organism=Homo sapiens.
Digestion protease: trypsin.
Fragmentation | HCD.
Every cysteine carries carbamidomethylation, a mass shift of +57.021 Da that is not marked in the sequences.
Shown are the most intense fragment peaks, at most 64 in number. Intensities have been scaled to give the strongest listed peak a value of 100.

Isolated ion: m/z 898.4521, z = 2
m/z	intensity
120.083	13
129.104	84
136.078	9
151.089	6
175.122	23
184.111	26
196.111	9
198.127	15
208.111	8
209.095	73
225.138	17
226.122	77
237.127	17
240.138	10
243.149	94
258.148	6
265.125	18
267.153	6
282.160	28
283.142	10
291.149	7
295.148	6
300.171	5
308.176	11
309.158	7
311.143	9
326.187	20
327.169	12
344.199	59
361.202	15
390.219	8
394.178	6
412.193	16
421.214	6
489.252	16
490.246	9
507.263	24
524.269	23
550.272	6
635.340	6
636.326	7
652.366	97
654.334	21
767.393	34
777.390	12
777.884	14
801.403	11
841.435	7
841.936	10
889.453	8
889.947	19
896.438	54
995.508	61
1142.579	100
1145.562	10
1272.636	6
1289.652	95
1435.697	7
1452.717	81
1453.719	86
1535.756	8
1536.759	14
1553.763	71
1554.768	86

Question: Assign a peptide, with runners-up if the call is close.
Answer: NKTYFFVEDKYWR
How sure: 0.99

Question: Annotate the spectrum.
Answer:
m/z 120.08: immonium F
m/z 136.08: immonium Y
m/z 175.12: y1
m/z 225.14: b2-H2O
m/z 226.12: b2-NH3
m/z 243.15: b2
m/z 267.15: internal FF-CO
m/z 295.15: internal FF
m/z 311.14: internal YF
m/z 326.19: b3-H2O
m/z 327.17: b3-NH3
m/z 344.20: b3
m/z 361.20: y2
m/z 412.19: internal TYF
m/z 489.25: b4-H2O
m/z 507.26: b4
m/z 524.27: y3
m/z 635.34: y4-NH3
m/z 636.33: b5-H2O
m/z 652.37: y4
m/z 654.33: b5
m/z 767.39: y5
m/z 777.39: y11^2
m/z 801.40: b6
m/z 841.44: y12^2
m/z 841.94: y12^2 13C
m/z 889.45: precursor-H2O^2
m/z 889.95: precursor-NH3^2
m/z 896.44: y6
m/z 995.51: y7
m/z 1142.58: y8
m/z 1272.64: b10
m/z 1289.65: y9
m/z 1435.70: b11
m/z 1452.72: y10
m/z 1453.72: y10 13C
m/z 1535.76: y11-H2O
m/z 1536.76: y11-H2O 13C
m/z 1553.76: y11
m/z 1554.77: y11 13C

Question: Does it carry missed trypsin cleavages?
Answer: 2, located after K2 and K10.

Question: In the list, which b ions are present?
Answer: b2, b3, b4, b5, b6, b10 and b11.